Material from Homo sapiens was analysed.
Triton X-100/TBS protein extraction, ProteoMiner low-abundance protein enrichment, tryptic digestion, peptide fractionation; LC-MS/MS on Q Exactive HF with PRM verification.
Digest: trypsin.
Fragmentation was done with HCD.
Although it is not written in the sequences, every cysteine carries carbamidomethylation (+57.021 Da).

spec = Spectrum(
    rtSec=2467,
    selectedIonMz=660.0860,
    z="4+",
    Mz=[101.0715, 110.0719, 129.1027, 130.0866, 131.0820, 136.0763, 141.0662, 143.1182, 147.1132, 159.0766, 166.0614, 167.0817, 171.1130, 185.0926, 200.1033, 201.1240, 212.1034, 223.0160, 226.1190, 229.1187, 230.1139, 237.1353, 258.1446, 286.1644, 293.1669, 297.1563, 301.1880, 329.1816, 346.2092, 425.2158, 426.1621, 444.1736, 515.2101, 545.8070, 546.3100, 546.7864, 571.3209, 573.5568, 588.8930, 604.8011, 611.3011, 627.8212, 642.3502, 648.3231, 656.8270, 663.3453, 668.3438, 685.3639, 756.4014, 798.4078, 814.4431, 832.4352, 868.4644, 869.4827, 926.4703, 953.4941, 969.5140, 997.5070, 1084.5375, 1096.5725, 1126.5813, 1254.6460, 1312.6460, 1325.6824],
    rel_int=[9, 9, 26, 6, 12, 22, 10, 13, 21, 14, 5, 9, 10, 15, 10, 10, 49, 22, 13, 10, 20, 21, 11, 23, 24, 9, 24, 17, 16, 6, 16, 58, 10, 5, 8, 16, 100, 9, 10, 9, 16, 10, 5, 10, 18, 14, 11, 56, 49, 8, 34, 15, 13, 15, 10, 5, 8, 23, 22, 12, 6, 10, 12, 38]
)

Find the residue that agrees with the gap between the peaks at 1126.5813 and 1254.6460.
The gap equals 128.0647 and corresponds to glutamine (Q), which has a residue mass of 128.0586.

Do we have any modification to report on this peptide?
No modification to report.

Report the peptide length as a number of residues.
26 residues.

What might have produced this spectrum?
ASAVESLRPSQQAPSGSDLANPQAQK (confidence 0.99)

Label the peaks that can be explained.
Imm-Q = 101.07; y1-18 = 129.10; y1-17 = 130.09; a2 = 131.08; b2-18 = 141.07; internal-AV-28 = 143.12; y1 = 147.11; b2 = 159.08; internal-PS-18 = 167.08; internal-AV = 171.11; internal-PS = 185.09; internal-QA = 200.10; internal-SL = 201.12; b3-18 = 212.10; internal-PQ = 226.12; internal-VE = 229.12; b3 = 230.11; y2-17 = 258.14; y5^2 = 286.16; internal-QAP = 297.16; a4 = 301.19; b4 = 329.18; y3 = 346.21; internal-QQAP = 425.22; internal-PSGSD = 444.17; y5 = 571.32; b12^2 = 627.82; y13^2 = 656.83; b13^2 = 663.35; y6-17 = 668.34; y6 = 685.36; y7 = 756.40; b8 = 814.44; y8 = 869.48; b11 = 1126.58; b12 = 1254.65; y13 = 1312.65; b13 = 1325.68